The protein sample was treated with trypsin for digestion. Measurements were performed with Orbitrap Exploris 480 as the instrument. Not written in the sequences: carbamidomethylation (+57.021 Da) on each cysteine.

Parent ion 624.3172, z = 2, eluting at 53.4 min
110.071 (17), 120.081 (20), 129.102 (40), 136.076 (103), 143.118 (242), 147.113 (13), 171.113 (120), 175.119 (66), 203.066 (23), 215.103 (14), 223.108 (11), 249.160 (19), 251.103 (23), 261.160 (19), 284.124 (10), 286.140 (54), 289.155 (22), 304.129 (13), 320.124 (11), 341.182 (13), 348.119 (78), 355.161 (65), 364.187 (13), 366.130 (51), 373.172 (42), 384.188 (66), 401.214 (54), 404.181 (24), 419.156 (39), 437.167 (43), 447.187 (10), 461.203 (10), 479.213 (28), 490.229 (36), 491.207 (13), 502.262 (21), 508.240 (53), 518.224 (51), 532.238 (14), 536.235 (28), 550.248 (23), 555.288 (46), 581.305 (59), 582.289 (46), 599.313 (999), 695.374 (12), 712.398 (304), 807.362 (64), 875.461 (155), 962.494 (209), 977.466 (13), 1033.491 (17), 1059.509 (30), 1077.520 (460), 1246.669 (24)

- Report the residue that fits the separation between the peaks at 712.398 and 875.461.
  Gap 163.063: tyrosine (Y), residue mass 163.063.

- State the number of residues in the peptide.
  A total of 11 residues.

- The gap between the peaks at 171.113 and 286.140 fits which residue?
  Delta = 115.027; match: aspartate (D) (residue mass 115.027).

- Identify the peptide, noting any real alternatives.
  AVDSYIPTPER, probability 99%

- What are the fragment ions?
  175.119 y1, 401.214 y3, 502.262 y4, 599.313 y5, 712.398 y6, 875.461 y7, 962.494 y8, 1077.520 y9, 171.113 b2, 286.140 b3, 373.172 b4, 536.235 b5, 384.188 y3-NH3, 581.305 y5-H2O, 582.289 y5-NH3, 695.374 y6-NH3, 1059.509 y9-H2O, 355.161 b4-H2O, 518.224 b5-H2O, 143.118 a2, 508.240 a5, 203.066 DS internal, 215.103 VD internal, 223.108 SY-CO internal, 251.103 SY internal, 348.119 DSY-H2O internal, 364.187 SYI internal, 366.130 DSY internal, 479.213 DSYI internal, 136.076 Imm-Y

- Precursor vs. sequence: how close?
  The error is +0.4 ppm relative to the theoretical m/z of 624.3170.

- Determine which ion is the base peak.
  That peak, m/z 599.313, is y5: the last 5 residues (PTPER), charge 1+.

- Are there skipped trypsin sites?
  No missed sites.